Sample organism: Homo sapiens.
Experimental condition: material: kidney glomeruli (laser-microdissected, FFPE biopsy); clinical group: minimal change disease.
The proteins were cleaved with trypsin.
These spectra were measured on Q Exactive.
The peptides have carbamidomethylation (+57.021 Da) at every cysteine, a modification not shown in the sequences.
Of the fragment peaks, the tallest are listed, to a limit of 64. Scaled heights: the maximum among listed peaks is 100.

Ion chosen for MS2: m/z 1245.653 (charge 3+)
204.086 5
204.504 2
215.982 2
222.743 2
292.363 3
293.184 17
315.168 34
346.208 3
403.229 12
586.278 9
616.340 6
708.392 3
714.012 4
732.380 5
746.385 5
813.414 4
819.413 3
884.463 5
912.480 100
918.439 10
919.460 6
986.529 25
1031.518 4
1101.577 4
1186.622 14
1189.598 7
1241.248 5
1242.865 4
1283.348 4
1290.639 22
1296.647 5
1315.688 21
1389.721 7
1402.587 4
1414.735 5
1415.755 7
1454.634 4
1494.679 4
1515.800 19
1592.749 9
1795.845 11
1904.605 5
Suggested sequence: VVEREEAVPEASPVTQAGASVITVETVIQENVGAQK (prob. 90%)
Molecular formula: C160H268N44O58 | Share of listed intensity explained: 59% | Taxon: Homo sapiens
Annotation: y3 at 346.208 | y4 at 403.229 | y6 at 616.340 | y9 at 986.529 | y11 at 1186.622 | y12 at 1315.688 | y13 at 1414.735 | y14 at 1515.800 | b7 at 813.414 | b8 at 912.480 | b12 at 1296.647 | b22-H2O 2+ at 1101.577 | GASV internal at 315.168